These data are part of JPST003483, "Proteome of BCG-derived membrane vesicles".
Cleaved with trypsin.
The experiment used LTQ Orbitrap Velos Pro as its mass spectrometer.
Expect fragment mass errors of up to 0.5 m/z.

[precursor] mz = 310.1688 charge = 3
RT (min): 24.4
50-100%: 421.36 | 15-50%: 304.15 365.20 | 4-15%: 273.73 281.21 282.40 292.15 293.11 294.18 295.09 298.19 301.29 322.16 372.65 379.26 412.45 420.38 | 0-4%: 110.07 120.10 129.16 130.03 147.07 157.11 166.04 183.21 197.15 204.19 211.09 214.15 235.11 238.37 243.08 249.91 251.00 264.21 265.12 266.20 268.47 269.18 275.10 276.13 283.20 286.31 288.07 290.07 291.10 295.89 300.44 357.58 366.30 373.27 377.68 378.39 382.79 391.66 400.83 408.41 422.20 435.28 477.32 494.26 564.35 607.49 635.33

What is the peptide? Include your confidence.
SPHLEAFK
Assignment confidence: confident

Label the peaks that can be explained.
421.36 = y7++; 304.15 = y5++ or b3-H2O+; 365.20 = y3+; 282.40 = b5++; 322.16 = b3+; 494.26 = y4+; 366.30 = y3+ isotope; 635.33 = b6+; 110.07 = imm(H)

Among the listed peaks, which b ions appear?
b3, b5 and b6.